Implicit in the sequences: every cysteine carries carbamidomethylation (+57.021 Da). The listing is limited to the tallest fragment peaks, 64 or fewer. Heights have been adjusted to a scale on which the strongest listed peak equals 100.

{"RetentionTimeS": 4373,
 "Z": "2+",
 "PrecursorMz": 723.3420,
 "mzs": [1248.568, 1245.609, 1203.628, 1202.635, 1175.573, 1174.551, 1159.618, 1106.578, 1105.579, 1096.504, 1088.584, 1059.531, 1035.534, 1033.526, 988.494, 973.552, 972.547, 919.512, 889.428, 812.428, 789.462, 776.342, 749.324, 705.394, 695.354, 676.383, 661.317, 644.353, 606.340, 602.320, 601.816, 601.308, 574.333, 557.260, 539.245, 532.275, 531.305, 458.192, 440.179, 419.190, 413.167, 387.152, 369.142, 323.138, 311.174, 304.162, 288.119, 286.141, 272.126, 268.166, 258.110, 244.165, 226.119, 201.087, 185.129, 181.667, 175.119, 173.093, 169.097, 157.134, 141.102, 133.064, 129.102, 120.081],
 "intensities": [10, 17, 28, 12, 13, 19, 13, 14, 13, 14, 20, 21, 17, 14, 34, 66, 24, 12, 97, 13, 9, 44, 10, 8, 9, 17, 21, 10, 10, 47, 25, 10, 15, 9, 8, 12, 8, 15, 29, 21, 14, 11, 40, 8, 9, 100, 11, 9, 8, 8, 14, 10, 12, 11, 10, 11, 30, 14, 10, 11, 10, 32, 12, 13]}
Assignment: EAADAVLDEIN[+0.9840]ER, probability 0.99
Precursor error: +0.9 ppm; Intensity explained: 48%; Protein: Electron transfer flavoprotein subunit beta (etfB, P9WNG7); Location: 30-42; Protein's organism: Mycobacterium tuberculosis; Precursor neutral mass: 1444.669 Da
Marked peaks: 173.093 [a2], 175.119 [y1], 201.087 [b2], 258.110 [int. AAD], 272.126 [b3], 286.141 [int. DAV], 304.162 [y2], 369.142 [b4-H2O], 387.152 [b4], 419.190 [y3], 440.179 [b5-H2O], 458.192 [b5], 532.275 [y4], 539.245 [b6-H2O], 557.260 [b6], 661.317 [y5], 776.342 [y6], 889.428 [y7], 988.494 [y8], 1059.531 [y9], 1174.551 [y10], 1245.609 [y11]

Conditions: The sample comes from Mycobacterium tuberculosis H37Rv. Protease for the digest: trypsin. The mass spectrometer used for acquisition was Orbitrap Eclipse.